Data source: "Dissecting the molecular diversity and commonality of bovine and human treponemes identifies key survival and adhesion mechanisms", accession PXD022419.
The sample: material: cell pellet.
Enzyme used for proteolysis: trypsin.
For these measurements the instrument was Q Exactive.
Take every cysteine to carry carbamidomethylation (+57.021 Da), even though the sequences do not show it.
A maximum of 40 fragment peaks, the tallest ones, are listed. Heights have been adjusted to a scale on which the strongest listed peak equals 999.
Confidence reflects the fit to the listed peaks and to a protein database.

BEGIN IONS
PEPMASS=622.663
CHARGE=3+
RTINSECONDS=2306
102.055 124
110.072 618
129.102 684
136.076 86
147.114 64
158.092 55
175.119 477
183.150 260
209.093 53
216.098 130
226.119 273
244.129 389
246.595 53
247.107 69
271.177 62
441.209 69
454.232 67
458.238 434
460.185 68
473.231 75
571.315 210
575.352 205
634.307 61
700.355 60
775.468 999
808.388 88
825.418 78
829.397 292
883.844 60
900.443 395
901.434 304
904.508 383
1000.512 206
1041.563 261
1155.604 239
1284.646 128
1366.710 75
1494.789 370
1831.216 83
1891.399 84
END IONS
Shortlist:
1) KNEPIENHESITSVLR [0.99]
Calculated monoisotopic mass: 1864.9643 Da
Share of listed intensity explained: 52%
Cleavages seen: 8 of 15
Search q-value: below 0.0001
Measured neutral mass: 1864.967 Da
Annotated peaks: {"102.055": "Imm-E", "110.072": "Imm-H", "158.092": "y1-NH3", "175.119": "y1", "226.119": "b2-NH3", "271.177": "y2-NH3", "454.232": "internal NEPI", "473.231": "b8-NH3++", "575.352": "y5", "634.307": "y11-NH3++", "775.468": "y7", "808.388": "b7-NH3", "825.418": "b7", "904.508": "y8", "1041.563": "y9", "1155.604": "y10", "1284.646": "y11", "1494.789": "y13"}